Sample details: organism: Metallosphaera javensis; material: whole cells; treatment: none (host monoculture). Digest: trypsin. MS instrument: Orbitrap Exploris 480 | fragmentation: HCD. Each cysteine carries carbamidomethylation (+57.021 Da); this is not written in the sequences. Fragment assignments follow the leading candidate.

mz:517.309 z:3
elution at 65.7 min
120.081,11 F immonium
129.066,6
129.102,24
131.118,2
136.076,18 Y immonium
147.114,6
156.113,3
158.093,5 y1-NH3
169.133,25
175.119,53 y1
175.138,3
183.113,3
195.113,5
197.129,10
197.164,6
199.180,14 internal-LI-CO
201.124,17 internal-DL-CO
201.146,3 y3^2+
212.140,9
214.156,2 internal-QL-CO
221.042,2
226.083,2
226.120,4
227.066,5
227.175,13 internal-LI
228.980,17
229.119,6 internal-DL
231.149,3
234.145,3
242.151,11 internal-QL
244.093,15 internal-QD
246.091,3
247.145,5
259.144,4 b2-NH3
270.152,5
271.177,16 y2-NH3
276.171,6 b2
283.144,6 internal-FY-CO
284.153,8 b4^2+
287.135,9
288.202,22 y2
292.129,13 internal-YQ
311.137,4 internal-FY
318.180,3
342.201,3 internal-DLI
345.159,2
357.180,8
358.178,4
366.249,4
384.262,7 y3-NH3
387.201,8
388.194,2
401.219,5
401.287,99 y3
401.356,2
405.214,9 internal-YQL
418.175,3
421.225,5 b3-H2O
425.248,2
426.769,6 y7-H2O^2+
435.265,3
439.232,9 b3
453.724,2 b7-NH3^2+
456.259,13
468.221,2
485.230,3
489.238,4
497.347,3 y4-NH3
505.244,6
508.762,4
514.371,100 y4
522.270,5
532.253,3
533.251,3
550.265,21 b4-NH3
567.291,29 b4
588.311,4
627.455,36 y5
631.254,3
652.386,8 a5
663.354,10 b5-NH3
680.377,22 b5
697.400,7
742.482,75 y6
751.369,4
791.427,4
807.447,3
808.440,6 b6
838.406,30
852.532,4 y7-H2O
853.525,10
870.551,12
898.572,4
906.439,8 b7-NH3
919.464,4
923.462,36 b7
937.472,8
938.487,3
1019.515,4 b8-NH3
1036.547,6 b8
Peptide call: KFYQLQDLILLR
ID confidence: confident, 99%
Modified residues: none
Molecular formula: C74H120N18O18
Calculated monoisotopic mass: 1548.9028 Da
Neutral mass: 1548.905 Da